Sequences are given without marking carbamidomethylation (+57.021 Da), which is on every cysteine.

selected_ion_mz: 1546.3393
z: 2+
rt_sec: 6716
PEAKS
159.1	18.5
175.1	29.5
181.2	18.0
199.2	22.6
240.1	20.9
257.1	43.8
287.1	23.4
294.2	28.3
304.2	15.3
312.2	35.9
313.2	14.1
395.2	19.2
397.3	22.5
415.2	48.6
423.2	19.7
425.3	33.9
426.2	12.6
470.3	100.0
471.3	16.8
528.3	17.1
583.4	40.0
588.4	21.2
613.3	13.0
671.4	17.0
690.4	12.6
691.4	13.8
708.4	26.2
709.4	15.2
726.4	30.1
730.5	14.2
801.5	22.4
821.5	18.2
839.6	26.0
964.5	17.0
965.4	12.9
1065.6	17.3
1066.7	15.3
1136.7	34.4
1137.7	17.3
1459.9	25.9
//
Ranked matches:
- SAQQPTIIYTLTDEAPLLATYAFLPVVR - 99%
Elemental formula: C144H227N33O42
Monoisotopic mass: 3090.6641 Da
Precursor error: -0.0 ppm
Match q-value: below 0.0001
Source protein: Isocitrate dehydrogenase [NADP] (MSMEG_1654, A0QSZ3)
Taxon: Mycolicibacterium smegmatis
Peak identities: 175.1 y1 | 470.3 y4 | 583.4 y5 | 730.5 y6 | 801.5 y7 | 964.5 y8 | 1065.6 y9 | 1136.7 y10 | 1459.9 y13 | 159.1 b2 | 287.1 b3 | 415.2 b4 | 613.3 b6 | 726.4 b7 | 839.6 b8 | 257.1 y2-NH3 | 397.3 b4-H2O | 708.4 b7-H2O | 821.5 b8-H2O or y15-H2O++ | 471.3 y4 13C | 965.4 y8 13C | 1137.7 y10 13C

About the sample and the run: In terms of species, the sample is from Mycolicibacterium smegmatis. Conditions of this sample: material: whole cells; medium: Middlebrook 7H9; time: mid-exponential phase (OD600 0.8); genotype: nagA deletion mutant. Cleaved with trypsin. Mass spectrometer: Orbitrap Fusion. MS2 resolution: low (0.5 m/z tolerance).